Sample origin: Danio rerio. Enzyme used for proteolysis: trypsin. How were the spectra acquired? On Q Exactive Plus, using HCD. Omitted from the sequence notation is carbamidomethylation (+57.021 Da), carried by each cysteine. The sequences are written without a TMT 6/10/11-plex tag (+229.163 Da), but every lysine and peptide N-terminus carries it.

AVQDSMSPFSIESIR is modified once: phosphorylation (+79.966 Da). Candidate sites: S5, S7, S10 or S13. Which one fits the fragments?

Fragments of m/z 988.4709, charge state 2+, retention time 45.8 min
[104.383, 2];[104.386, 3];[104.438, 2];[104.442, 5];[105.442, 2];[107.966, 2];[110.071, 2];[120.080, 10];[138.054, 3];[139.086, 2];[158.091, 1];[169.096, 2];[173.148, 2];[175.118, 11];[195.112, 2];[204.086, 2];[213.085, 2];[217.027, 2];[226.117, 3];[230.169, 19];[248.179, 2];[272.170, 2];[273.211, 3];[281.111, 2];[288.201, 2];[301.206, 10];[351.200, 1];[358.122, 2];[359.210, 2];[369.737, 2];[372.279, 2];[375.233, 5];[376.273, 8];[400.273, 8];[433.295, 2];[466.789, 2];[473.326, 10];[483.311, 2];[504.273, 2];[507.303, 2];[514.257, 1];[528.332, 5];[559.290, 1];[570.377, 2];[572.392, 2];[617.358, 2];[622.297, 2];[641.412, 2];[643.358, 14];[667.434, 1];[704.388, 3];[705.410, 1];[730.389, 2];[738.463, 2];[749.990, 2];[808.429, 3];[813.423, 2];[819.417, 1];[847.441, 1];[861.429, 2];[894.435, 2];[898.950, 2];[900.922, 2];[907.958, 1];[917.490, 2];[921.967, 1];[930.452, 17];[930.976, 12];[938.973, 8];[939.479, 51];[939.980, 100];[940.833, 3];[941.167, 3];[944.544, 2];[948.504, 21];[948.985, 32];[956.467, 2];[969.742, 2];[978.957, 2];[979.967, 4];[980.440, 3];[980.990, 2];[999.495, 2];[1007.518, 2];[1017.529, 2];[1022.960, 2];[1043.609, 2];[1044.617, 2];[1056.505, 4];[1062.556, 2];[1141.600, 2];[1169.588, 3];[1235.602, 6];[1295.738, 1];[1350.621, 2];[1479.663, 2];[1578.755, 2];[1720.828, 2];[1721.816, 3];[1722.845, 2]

b5 at 730.389 and b6 at 861.429 will fit S7 but will not fit S5. Ion evidence (y6 at 704.388 and y8 at 948.504) fits S7, not S10. The ions y3 at 375.233, y6 at 704.388 and y8 at 948.504 fit S7 and not S13. The position is S7, as in AVQDSMS(+79.97)PFSIESIR.

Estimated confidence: almost certain
Interpreted peaks: [(175.118, "y1"), (288.201, "y2"), (375.233, "y3"), (504.273, "y4"), (617.358, "y5"), (704.388, "y6"), (948.504, "y8"), (301.206, "b1"), (400.273, "b2"), (528.332, "b3"), (643.358, "b4"), (730.389, "b5"), (861.429, "b6"), (158.091, "y1-NH3"), (1017.529, "y9-H3PO4"), (1235.602, "y11-H3PO4"), (1350.621, "y12-H3PO4"), (930.452, "b7-H3PO4"), (273.211, "a1"), (372.279, "a2"), (939.479, "p-H3PO4^2"), (120.080, "F immonium"), (230.169, "tag ion"), (939.980, "p-H3PO4^2 13C")]